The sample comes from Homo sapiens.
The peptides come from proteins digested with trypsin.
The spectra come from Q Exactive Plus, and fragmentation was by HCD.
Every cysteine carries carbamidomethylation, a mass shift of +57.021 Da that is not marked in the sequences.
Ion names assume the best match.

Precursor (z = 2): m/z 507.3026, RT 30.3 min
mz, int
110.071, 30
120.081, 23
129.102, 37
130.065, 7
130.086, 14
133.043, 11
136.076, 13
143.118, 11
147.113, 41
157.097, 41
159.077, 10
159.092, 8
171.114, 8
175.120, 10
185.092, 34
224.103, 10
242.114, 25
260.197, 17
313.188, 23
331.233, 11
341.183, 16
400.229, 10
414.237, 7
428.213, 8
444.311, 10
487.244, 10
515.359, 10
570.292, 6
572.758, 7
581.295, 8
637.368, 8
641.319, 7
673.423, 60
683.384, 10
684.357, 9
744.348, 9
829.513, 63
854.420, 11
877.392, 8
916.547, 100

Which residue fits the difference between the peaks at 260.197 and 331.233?
The two peaks differ by 71.036; this matches alanine (A), residue mass 71.037.

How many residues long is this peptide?
A total of 11 residues.

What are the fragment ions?
147.113 [y1], 260.197 [y2], 331.233 [y3], 515.359 [y5], 673.423 [y7], 829.513 [y9], 916.547 [y10], 185.092 [b2], 242.114 [b3], 341.183 [b4], 428.213 [b5], 570.292 [b7], 129.102 [y1-18], 130.086 [y1-17], 224.103 [b3-18], 157.097 [a2], 313.188 [a4], 159.077 [int(SA)]

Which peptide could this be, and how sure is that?
1) PSGVSAALALK: secure

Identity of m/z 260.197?
The peak at m/z 260.197 belongs to y2, i.e. the last 2 residues (LK), charge 1+.

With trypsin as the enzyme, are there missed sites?
None were missed.

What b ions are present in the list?
b2, b3, b4, b5 and b7.

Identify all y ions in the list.
y1, y2, y3, y5, y7, y9 and y10.